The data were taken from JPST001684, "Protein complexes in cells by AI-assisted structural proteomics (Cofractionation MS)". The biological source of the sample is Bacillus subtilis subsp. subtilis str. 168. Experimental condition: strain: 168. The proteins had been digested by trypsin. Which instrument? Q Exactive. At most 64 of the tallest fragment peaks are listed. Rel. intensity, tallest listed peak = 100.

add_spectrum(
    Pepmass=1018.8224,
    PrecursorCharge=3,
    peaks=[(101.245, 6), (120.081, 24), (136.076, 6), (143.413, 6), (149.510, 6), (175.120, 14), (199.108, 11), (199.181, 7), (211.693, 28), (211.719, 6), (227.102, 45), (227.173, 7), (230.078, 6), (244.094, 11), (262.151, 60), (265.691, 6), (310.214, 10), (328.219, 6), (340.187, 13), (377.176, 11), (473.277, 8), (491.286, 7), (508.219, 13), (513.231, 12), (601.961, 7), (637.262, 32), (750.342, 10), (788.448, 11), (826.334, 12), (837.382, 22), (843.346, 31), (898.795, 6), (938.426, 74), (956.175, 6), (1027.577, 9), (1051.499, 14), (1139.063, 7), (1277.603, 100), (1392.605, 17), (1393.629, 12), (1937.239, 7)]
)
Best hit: LLTYLTTEPSVNDSQDPEITSIEMDSR (prob. 0.99)
Modified residues: none; Monoisotopic mass: 3053.4387 Da; Explained intensity: 74%; Bond coverage: 14 of 26; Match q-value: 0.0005; From protein: UDP-N-acetylmuramoyl-L-alanyl-D-glutamate--2,6-diaminopimelate ligase (murE, Q03523); Location: 6-32; Organism: Bacillus subtilis; Measured neutral mass: 3053.445 Da
Fragment ions: 175.120 (y1) | 262.151 (y2) | 377.176 (y3) | 508.219 (y4) | 637.262 (y5) | 750.342 (y6) | 837.382 (y7) | 938.426 (y8) | 1051.499 (y9) | 1277.603 (y11) | 1392.605 (y12) | 227.173 (b2) | 328.219 (b3) | 491.286 (b4) | 310.214 (b3-H2O) | 473.277 (b4-H2O) | 788.448 (b7-H2O) | 199.181 (a2) | 199.108 (int. EP-CO) | 227.102 (int. EP) | 230.078 (int. ND) | 244.094 (int. QD) | 340.187 (int. PEI) | 513.231 (int. PSVND) | 136.076 (immonium Y)